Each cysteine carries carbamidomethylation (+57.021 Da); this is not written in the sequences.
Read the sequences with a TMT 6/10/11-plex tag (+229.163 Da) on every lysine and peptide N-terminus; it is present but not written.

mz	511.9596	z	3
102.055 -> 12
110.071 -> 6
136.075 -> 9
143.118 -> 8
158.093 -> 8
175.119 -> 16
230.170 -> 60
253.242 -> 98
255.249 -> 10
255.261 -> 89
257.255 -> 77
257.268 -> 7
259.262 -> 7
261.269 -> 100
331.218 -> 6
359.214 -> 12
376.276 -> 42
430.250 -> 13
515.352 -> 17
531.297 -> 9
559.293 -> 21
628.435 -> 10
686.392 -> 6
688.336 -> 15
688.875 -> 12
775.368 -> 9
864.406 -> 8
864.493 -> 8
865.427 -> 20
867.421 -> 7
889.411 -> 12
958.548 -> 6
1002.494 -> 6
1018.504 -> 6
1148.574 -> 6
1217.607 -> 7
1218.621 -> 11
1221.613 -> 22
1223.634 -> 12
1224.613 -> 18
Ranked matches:
* EAEESNLRK, 0.99
Modifications: only the fixed ones; Molecular formula: C59[13C]8H114N16[15N]2O22; Monoisotopic mass: 1532.8564 Da; Precursor mass error: +0.4 ppm; Explained intensity: 30%; Bonds covered: 8 of 8; Protein: Adenylate kinase (MGAL_10B025828, A0A8B6CT20); Position in protein: 633-641; Organism: Mytilus galloprovincialis
Peak identities:
ion	m/z
y1	376.276
b1	359.214
b2	430.250
b3	559.293
b4	688.336
b5	775.368
b6	889.411
b7	1002.494
y2-NH3	515.352
y3-NH3	628.435
y6-NH3	958.548
a1	331.218
a3	531.297
imm. E	102.055
cleaved tag	230.170

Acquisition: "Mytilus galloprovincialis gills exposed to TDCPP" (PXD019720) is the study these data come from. Source organism: Mytilus galloprovincialis. Recorded for this sample: run type: fraction series; material: gills; mixed conditions: control, solvent control (acetone) and TDCPP 10 µg/L at 7 and 28 days; extract: high pH reversed-phase peptide fraction; fraction: fraction 1. Digestion protease: trypsin. Acquired on LTQ Orbitrap Elite.